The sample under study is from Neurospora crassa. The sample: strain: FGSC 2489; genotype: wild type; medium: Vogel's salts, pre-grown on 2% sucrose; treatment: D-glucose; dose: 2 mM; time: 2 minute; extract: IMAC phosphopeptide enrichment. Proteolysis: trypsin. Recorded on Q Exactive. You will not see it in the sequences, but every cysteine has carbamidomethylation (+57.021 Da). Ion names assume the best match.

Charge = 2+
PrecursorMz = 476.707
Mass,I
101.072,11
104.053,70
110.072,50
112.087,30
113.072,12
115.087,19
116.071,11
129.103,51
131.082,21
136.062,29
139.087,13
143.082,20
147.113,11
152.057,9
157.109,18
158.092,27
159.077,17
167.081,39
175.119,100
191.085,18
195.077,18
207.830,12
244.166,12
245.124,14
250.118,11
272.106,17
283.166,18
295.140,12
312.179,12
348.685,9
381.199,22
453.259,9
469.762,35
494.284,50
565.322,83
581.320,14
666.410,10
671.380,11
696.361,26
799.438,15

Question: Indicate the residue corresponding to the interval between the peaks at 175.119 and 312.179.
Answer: The gap amounts to 137.060; the matching residue is histidine (H) at residue mass 137.059.

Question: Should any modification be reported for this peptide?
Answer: Yep: phosphorylation on S6.

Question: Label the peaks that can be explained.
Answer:
ion	m/z
y(1) +R	175.119
y(2) +H	312.179
b(2) +AS	159.077
y(1)-H2O	157.109
y(1)-NH3	158.092
y(3)-H3PO4	381.199
y(4)-H3PO4	494.284
y(5)-H3PO4	565.322
y(5)-H3PO4++	283.166
y(6)-H3PO4	696.361
y(6)-H3PO4++	348.685
b(3)-H2O	272.106
a(2)	131.082
M immonium	104.053
H immonium	110.072
R-NH3 immonium	112.087

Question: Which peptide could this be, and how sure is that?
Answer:
1. ASMAIS[+79.9663]HR	firm